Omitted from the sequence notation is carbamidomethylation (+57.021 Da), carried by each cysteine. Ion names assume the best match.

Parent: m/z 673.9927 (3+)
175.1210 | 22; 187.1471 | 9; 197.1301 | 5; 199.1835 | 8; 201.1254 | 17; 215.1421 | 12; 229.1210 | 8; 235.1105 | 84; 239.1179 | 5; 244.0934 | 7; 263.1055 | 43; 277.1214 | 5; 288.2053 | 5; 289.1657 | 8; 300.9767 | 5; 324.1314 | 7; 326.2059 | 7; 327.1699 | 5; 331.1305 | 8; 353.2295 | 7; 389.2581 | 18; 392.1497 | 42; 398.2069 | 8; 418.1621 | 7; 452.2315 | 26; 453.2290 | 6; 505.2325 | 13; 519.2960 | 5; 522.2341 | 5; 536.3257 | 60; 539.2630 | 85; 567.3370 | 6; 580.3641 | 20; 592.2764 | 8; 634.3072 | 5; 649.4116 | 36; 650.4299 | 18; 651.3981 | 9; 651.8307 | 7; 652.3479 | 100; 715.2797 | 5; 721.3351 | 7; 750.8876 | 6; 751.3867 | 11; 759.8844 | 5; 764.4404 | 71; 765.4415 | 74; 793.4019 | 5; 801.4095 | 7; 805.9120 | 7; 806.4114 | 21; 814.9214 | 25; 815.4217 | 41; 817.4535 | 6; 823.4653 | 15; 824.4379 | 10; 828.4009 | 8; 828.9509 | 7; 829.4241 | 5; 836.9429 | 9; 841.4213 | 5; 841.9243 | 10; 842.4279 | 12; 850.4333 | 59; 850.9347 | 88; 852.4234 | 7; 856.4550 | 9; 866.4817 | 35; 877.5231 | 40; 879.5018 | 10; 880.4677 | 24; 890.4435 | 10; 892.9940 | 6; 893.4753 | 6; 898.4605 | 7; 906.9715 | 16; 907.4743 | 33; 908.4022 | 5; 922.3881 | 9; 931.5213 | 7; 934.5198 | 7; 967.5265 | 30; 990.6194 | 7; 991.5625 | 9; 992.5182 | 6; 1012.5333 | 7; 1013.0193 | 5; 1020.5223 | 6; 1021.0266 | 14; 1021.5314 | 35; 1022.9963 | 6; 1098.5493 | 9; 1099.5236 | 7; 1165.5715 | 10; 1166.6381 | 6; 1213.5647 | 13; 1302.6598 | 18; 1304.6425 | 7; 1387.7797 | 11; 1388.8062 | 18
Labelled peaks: 652.3479 is y5, 539.2630 is y4, 235.1105 is a2, 765.4415 is y6, 263.1055 is b2, 392.1497 is b3, 866.4817 is y7, 967.5265 is y8, 452.2315 is y3, 175.1210 is y1, 505.2325 is b4, 922.3881 is b8, 289.1657 is y2, 331.1305 is internal SQD, 805.9120 is y14-H2O^2+, 418.1621 is internal SSQD, 522.2341 is y4-NH3
Best candidate: DFELSSQDMTTLLSYNR 0.99
Mods: none; Elemental formula: C86H134N22O32S; Calculated monoisotopic mass: 2018.9255 Da; Intensity explained: 34%; Bonds covered: 12 of 16; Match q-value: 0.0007; Protein match: Aldo-keto reductase family 1 member B1 (AKR1B1, P15121); Protein's organism: Homo sapiens; Specificity: one end was not made by the enzyme; Order not fixed by the main ion series: D1-F2, S5-D8

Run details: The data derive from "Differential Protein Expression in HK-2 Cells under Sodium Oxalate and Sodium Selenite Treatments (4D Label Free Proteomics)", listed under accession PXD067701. The sample is from Homo sapiens. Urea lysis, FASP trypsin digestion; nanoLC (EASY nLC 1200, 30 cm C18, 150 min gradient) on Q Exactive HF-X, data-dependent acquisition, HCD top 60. The sample: strain: HK-2; material: cells. Enzyme: trypsin. Ions fragmented via HCD.